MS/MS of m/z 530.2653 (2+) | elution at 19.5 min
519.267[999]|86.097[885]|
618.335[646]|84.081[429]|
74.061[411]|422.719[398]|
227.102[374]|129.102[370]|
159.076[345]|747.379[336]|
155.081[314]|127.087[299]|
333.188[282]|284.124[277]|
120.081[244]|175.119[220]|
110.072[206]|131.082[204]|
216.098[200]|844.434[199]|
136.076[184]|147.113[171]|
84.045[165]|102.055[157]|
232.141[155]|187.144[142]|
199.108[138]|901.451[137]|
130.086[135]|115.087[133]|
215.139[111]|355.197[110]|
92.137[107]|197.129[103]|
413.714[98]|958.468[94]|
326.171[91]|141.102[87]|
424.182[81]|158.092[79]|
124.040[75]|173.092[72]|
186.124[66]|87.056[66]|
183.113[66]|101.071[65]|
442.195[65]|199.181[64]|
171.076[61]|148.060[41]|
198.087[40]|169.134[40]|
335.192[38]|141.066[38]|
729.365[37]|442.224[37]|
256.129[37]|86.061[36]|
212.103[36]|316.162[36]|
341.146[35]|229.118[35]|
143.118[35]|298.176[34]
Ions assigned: 175.119 y1+ +R, 232.141 y2+ +G, 333.188 y3+ +T, 519.267 y4+ +W, 618.335 y5+ +V, 747.379 y6+ +E, 844.434 y7+ +P, 422.719 y7++, 901.451 y8+ +G, 958.468 y9+ +G, 159.076 b2+ +TG, 216.098 b3+ +G, 442.195 b5+ +PE, 158.092 y1-NH3+, 316.162 y3-NH3+, 729.365 y6-H2O+, 413.714 y7-H2O++, 442.224 y8-H2O++, 141.066 b2-H2O+, 198.087 b3-H2O+, 424.182 b5-H2O+, 74.061 a1+, 131.082 a2+, 127.087 int. GP-CO, 155.081 int. GP, 199.108 int. PE-CO, 212.103 int. GGP, 227.102 int. PE, 229.118 int. EV, 284.124 int. GPE, 326.171 int. PEV, 341.146 int. GGPE, 84.045 E-H2O immonium, 102.055 E immonium
Suggested sequence: TGGPEVWTGR [99%]
Calculated monoisotopic mass: 1058.5145 Da | Bond coverage: 9 of 9 | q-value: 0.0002 | Observed mass: 1058.516 Da

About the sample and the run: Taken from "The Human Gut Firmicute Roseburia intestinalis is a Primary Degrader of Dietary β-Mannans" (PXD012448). The sample was prepared from Roseburia intestinalis L1-82. Sample details: strain: L1-82; genome: PRJNA30005; medium: YCFA with 0.5% acetylated galactoglucomannan; time: mid-exponential phase. The protease used was trypsin. Measured on Q Exactive (HCD).